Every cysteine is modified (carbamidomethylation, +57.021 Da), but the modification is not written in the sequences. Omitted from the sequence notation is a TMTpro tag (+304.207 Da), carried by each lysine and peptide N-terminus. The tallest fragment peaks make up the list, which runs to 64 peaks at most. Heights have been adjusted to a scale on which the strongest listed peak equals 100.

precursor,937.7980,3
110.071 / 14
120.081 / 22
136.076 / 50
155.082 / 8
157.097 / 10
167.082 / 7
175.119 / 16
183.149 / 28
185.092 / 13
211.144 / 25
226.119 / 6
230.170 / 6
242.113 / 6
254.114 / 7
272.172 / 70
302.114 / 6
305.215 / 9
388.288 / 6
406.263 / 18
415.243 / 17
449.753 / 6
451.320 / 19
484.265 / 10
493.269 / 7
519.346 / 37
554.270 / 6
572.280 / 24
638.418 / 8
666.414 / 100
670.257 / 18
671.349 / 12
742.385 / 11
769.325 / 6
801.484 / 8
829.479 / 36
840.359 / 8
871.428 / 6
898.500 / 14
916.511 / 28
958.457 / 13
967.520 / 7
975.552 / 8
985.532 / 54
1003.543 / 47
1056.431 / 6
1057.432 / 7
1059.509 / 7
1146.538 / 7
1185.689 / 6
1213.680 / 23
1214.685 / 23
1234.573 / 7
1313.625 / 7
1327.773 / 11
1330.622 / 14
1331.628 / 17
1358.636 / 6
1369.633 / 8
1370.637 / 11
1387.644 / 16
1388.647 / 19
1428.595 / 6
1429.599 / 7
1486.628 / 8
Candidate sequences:
- TLFYSSPLLGPSSTSEAVGSSS[Phospho]PR	0.80
- TLFYSSPLLGPSSTSEAVGSS[Phospho]SPR	0.10
- TLFYSSPLLGPSSTSEAVGS[Phospho]SSPR	0.05
These differ only in where the modification sits.
Organism: Homo sapiens
Observed mass: 2810.372 Da
Fragment annotation for the first candidate:
| m/z | ion |
|---|---|
| 120.081 | immonium F |
| 136.076 | immonium Y |
| 155.082 | int(GP) |
| 157.097 | int(VG) |
| 167.082 | int(SP-H2O) |
| 175.119 | y1 |
| 183.149 | int(PL-CO) |
| 185.092 | int(SP) |
| 211.144 | int(PL) |
| 242.113 | int(GPS) |
| 272.172 | y2 |
| 305.215 | whole tag |
| 406.263 | b1 |
| 519.346 | b2 |
| 572.280 | y6-H3PO4 |
| 638.418 | a3 |
| 666.414 | b3 |
| 670.257 | y6 |
| 671.349 | y7-H3PO4 |
| 742.385 | y8-H3PO4 |
| 769.325 | y7 |
| 801.484 | a4 |
| 829.479 | b4 |
| 840.359 | y8 |
| 871.428 | y9-H3PO4 |
| 898.500 | b5-H2O |
| 916.511 | b5 |
| 958.457 | y10-H3PO4 |
| 975.552 | a6 |
| 985.532 | b6-H2O |
| 1003.543 | b6 |
| 1056.431 | y10 |
| 1057.432 | y10 M+1 |
| 1059.509 | y11-H3PO4 |
| 1146.538 | y12-H3PO4 |
| 1185.689 | a8 |
| 1213.680 | b8 |
| 1214.685 | b8 M+1 |
| 1330.622 | y14-H3PO4 |
| 1331.628 | y14-H3PO4 M+1 |
| 1387.644 | y15-H3PO4 |
| 1388.647 | y15-H3PO4 M+1 |
| 1428.595 | y14 |
| 1429.599 | y14 M+1 |

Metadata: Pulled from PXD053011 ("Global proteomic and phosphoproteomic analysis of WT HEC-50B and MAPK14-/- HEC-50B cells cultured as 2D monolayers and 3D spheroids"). Organism of origin: Homo sapiens. Sample conditions: strain: HEC-50B; material: cells; time: 12 days culture; extract: phosphopeptides (Fe-NTA enrichment); mixed conditions: wild type and MAPK14 knockout, 2D monolayer and 3D spheroid; fraction: 1. Proteolysis: trypsin. Instrument: Orbitrap Exploris 480, HCD.